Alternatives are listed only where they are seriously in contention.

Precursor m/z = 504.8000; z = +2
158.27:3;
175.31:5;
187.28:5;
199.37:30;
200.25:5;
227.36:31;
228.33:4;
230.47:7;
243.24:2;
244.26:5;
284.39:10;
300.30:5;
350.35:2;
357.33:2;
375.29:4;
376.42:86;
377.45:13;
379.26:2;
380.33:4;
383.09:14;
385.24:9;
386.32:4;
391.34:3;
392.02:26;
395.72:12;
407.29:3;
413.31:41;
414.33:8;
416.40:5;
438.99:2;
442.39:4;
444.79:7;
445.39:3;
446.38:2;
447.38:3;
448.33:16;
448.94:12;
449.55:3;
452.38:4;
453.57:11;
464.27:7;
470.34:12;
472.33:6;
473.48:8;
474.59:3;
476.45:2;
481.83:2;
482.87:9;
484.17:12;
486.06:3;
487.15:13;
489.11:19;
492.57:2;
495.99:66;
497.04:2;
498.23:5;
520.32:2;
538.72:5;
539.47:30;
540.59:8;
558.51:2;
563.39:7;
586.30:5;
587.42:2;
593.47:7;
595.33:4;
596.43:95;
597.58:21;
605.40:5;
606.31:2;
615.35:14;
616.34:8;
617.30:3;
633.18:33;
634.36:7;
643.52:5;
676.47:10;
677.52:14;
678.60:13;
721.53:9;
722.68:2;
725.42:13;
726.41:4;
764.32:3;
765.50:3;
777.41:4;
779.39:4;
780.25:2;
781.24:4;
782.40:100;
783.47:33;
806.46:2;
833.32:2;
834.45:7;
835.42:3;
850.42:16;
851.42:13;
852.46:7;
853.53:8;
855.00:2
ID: LLGEGYK[+229.1629]
Assignment confidence: 99%
Other possibilities: nothing close
Chemical formula: C44[13C]4H78N9[15N]O13 | Theoretical neutral mass: 1007.5854 Da | Intensity explained: 62% | Neutral mass: 1007.585 Da | Residues the ladder does not order: none
Peak identities: 376.42 y1, 539.47 y2, 596.43 y3, 725.42 y4, 782.40 y5, 392.02 y5²⁺, 448.33 y6²⁺, 227.36 b2, 284.39 b3, 413.31 b4, 470.34 b5, 633.18 b6, 452.38 b5-H2O, 615.35 b6-H2O, 199.37 a2, 495.99 p-H2O²⁺, 377.45 y1 M+1, 414.33 b4 M+1, 540.59 y2 M+1, 597.58 y3 M+1, 634.36 b6 M+1, 726.41 y4 M+1, 783.47 y5 M+1

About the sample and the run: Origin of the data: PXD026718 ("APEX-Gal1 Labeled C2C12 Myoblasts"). Biological source: Mus musculus. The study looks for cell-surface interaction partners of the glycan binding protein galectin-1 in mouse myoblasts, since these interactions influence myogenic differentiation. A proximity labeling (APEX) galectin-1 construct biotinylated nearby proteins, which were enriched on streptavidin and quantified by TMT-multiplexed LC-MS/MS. Recorded for this sample: strain: C2C12; material: myoblast cells; treatment: APEX-galectin-1 proximity labeling; extract: streptavidin enrichment of biotinylated proteins. The sample was digested using trypsin. MS instrument: Orbitrap Fusion | fragmentation: CID. The fragment scans are low resolution (about ±0.5 m/z).